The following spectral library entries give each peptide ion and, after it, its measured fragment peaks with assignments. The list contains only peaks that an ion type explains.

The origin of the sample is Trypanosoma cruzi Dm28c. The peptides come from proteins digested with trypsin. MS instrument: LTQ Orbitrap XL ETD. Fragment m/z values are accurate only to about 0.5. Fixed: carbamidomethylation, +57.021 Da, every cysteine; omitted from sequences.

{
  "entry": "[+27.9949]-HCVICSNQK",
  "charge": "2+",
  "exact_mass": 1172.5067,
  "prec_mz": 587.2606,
  "masses": [749.4, 636.4, 848.6, 538.4, 425.3, 326.1, 750.5, 849.5, 476.3, 407.2, 1009.5, 520.4, 389.3, 298.2, 1008.6, 637.4, 308.2, 539.5, 991.5],
  "heights": [100, 81, 67, 60, 49, 46, 39, 35, 32, 28, 26, 21, 21, 20, 20, 19, 18, 16, 12],
  "assignment": ["y6", "y5", "y7", "b4", "b3", "b2", "y6 iso1", "y7 iso1", "y4", "b3-H2O", "b8-H2O", "b4-H2O", "y3", "a2", "y8", "y5 iso1", "b2-H2O", "b4 iso1", "y8-NH3"]
}
P(correct): 85%